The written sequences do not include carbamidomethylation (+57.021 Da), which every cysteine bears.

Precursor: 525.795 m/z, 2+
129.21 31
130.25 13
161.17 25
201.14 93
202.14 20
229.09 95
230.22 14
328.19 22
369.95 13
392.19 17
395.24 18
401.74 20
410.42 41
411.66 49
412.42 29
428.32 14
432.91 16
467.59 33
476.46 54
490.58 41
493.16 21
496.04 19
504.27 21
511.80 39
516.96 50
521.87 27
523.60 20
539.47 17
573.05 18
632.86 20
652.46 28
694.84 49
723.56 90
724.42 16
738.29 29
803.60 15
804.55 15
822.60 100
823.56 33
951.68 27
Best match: VEVAEKFTK [99%]
Modified residues: none | Molecular formula: C48H79N11O15 | Theoretical neutral mass: 1049.5757 Da | Source protein: Hopanoid biosynthesis associated radical SAM protein HpnJ (hpnJ, A0A1S1P5S0) | Observed mass: 1049.575 Da
Peak identities: [(129.21, "y1-H2O"), (201.14, "a2"), (229.09, "b2"), (328.19, "b3"), (395.24, "y3"), (411.66, "y7++"), (476.46, "y8++"), (516.96, "p-H2O++"), (523.60, "y4"), (652.46, "y5"), (723.56, "y6"), (724.42, "y6 isotope"), (803.60, "b7"), (822.60, "y7"), (823.56, "y7 isotope"), (951.68, "y8")]

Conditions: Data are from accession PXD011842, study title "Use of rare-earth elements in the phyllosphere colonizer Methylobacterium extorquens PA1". The sample originates from Methylorubrum extorquens PA1. The peptides result from digestion with trypsin. Setup: Orbitrap Fusion, HCD. MS2 resolution: low (0.5 m/z tolerance).